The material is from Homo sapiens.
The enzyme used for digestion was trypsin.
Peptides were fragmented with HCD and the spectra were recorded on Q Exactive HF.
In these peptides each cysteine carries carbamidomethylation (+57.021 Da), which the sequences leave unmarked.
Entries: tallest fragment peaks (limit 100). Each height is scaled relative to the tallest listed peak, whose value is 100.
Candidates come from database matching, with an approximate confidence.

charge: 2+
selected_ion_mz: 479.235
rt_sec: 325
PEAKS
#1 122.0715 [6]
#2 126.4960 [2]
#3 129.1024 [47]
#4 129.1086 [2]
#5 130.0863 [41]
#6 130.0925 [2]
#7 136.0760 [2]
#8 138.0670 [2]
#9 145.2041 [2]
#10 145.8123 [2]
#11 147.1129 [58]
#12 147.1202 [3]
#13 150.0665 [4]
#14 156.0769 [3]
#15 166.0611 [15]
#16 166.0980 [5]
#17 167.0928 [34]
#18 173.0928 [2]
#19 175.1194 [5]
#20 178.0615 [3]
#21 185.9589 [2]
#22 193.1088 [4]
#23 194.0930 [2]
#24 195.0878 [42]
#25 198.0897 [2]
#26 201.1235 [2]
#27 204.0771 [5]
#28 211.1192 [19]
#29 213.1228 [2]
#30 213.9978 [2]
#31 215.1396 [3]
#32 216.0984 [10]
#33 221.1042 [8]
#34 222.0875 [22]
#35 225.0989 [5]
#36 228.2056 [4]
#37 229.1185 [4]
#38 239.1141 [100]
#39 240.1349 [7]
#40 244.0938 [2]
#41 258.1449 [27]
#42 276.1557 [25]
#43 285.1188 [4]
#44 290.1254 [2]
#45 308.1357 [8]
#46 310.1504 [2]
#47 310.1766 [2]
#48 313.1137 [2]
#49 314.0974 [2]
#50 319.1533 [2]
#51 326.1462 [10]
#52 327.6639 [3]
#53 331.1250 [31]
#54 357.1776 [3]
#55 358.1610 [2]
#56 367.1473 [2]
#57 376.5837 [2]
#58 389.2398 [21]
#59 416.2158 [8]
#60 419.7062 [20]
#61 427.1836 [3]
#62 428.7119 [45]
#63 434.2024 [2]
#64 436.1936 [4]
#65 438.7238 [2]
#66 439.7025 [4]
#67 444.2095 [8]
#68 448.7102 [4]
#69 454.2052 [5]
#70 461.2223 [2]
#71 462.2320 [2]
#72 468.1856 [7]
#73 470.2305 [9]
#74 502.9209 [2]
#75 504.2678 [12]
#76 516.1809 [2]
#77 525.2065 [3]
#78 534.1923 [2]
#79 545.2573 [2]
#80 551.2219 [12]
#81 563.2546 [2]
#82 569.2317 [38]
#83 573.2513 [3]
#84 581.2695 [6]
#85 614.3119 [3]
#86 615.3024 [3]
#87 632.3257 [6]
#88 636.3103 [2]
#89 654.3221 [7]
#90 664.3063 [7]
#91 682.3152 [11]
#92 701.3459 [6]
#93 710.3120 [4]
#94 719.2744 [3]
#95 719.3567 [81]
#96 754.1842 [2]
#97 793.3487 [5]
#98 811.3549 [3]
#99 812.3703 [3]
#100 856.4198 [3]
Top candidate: THSQDIEK
How sure: 99%
Chemical formula: C39H64N12O16
Calculated monoisotopic mass: 956.4563 Da
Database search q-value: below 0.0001
Protein match: Tyrosine-protein kinase Fes/Fps (FES, P07332)
Precursor neutral mass: 956.455 Da
Fragment matches:
  129.1024 y1-H2O
  130.0863 y1-NH3
  147.1129 y1
  198.0897 SQ-H2O internal
  201.1235 DI-CO internal
  211.1192 a2
  216.0984 SQ internal
  221.1042 b2-H2O
  225.0989 HS internal
  229.1185 DI internal
  239.1141 b2
  244.0938 QD internal
  258.1449 y2-H2O
  276.1557 y2
  285.1188 b5++
  308.1357 b3-H2O
  313.1137 SQD-H2O internal
  326.1462 b3
  331.1250 SQD internal
  357.1776 QDI internal
  358.1610 DIE internal
  389.2398 y3
  419.7062 y7-H2O++
  428.7119 y7++
  436.1936 b4-H2O
  444.2095 SQDI internal
  454.2052 b4
  468.1856 HSQD internal
  470.2305 parent-H2O++
  504.2678 y4
  551.2219 b5-H2O
  569.2317 b5
  614.3119 y5-H2O
  615.3024 y5-NH3
  632.3257 y5
  654.3221 a6
  664.3063 b6-H2O
  682.3152 b6
  701.3459 y6-H2O
  719.3567 y6
  793.3487 b7-H2O
  811.3549 b7
  856.4198 y7